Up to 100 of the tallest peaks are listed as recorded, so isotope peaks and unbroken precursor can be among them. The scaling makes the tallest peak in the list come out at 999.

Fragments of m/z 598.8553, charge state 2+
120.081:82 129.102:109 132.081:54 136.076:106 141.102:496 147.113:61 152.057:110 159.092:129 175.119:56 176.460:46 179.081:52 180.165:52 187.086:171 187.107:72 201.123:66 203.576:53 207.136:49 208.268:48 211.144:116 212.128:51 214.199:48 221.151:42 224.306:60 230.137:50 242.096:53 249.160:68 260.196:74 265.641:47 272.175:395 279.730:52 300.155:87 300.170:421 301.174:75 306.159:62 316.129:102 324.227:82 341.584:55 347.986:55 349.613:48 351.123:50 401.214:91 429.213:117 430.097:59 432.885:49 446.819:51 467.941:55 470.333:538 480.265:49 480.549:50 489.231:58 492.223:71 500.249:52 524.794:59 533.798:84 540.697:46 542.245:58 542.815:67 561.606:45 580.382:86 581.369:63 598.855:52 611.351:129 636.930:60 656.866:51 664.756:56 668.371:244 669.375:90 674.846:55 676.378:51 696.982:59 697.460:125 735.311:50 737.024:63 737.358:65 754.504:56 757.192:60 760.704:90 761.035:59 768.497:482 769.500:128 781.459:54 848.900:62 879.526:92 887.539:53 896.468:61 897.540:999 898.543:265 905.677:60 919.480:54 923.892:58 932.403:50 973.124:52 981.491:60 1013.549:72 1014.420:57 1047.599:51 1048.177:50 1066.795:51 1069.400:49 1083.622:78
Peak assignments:
y(1) 147.113
y(2) 260.196
y(4) 470.333
y(6) 697.460
y(7) 768.497
y(8) 897.540
y(9) 1083.622
b(2) 300.170
b(3) 429.213
b(4) 500.249
y(1)-H2O 129.102
y(5)-NH3 581.369
y(8)-H2O 879.526
y(9)-NH3(2+) 533.798
a(2) 272.175
a(3) 401.214
precursor(2+) 598.855
internal EAV 300.155
internal PLL 324.227
immonium W 159.092
b(2) iso1 301.174
y(7) iso1 769.500
y(8) iso1 898.543
Match: LWEAVQPLLK
Estimated confidence: 99%
PTMs: none | Monoisotopic mass: 1195.6965 Da | Intensity explained: 46% | Cleavages seen: 7 of 9 | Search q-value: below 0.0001 | Source protein: tRNA-binding domain-containing protein (CHLRE_01g046652v5, A0A2K3E7P6) | Residues whose order the peaks leave open: V5-Q6, P7-L8

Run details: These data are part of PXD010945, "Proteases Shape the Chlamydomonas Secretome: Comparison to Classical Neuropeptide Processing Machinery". Species of origin: Chlamydomonas reinhardtii. Experimental condition: material: soluble secretome of mating gametes; extract: SDS-PAGE gel slice, tryptic digest. The peptides result from digestion with trypsin. Instrument used: Orbitrap Fusion.